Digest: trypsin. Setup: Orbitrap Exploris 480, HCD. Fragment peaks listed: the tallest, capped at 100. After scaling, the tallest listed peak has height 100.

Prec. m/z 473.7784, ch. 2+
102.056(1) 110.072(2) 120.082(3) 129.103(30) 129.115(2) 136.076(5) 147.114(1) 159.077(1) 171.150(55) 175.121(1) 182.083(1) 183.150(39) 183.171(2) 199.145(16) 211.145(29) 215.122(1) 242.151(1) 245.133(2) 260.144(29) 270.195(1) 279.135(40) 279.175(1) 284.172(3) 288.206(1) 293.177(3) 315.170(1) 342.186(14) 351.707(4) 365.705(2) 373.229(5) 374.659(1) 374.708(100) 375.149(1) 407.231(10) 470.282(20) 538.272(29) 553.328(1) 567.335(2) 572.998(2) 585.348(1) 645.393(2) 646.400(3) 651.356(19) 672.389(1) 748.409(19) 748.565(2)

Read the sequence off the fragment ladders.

The precursor at m/z 473.7784, charge 2+, has a neutral mass of 945.542 Da.

y series read C-terminus first; origin at water plus a proton (19.018):
y1 182.083: +163.065 = Y
y2 279.135: +97.052 = P
y3 407.231: +128.096 = K
y4 538.272: +131.041 = M
y5 651.356: +113.084 = L/I
y6 748.409: +97.053 = P
From the last y ion to the whole peptide (MH+): 198.14 = a gap consistent with V + V

Putting the steps together: [gap 198.14]PLMKPY. This is not a full sequence. L stands for leucine or isoleucine, which have the same mass.

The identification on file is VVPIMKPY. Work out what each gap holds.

Gap 198.14 -> VV (198.137)
Its calculated mass is 945.536 Da, and the precursor gives 945.542.

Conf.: confident
What each peak is: 182.083 is y1 | 279.135 is y2 | 407.231 is y3 | 538.272 is y4 | 651.356 is y5 | 748.409 is y6 | 374.708 is y6++ | 199.145 is b2 | 171.150 is a2 | 183.150 is int. PI-CO | 211.145 is int. PI | 245.133 is int. IM | 260.144 is int. MK | 342.186 is int. PIM | 373.229 is int. IMK | 470.282 is int. PIMK | 567.335 is int. PIMKP | 136.076 is imm Y